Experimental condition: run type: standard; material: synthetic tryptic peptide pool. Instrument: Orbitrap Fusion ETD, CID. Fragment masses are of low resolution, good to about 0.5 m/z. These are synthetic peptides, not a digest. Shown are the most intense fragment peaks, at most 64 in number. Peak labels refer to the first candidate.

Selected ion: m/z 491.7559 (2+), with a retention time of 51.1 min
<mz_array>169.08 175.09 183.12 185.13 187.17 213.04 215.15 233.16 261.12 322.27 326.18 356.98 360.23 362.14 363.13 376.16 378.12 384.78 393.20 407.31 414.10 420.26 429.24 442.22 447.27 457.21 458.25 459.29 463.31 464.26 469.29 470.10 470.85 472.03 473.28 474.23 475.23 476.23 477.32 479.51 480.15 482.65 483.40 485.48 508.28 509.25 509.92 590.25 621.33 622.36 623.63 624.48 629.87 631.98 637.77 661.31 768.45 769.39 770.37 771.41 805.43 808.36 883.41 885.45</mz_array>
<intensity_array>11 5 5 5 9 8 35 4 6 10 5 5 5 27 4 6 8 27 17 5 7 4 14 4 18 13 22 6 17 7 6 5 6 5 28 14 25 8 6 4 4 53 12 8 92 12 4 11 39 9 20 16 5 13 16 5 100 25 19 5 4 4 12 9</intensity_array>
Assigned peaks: 768.45: y(6), 508.28: y(4), 482.65: p-H2O++, 621.33: y(5), 215.15: b(2), 384.78: y(6)++, 362.14: b(3), 475.23: b(4), 769.39: y(6) isotope, 447.27: a(4), 393.20: y(3), 457.21: b(4)-H2O, 883.41: y(7), 509.25: y(4) isotope, 590.25: b(5), 322.27: y(2), 187.17: a(2), 622.36: y(5) isotope, 476.23: b(4) isotope, 661.31: b(6), 175.09: y(1), 808.36: b(7), 442.22: y(7)++, 363.13: b(3) isotope
Sequence: VDFLDAFR
ID confidence: 99%
Lower-ranked matches: none close
Formula: C46H67N11O13
Monoisotopic mass: 981.4920 Da
Neutral mass: 981.497 Da
Residues the ladder does not order: none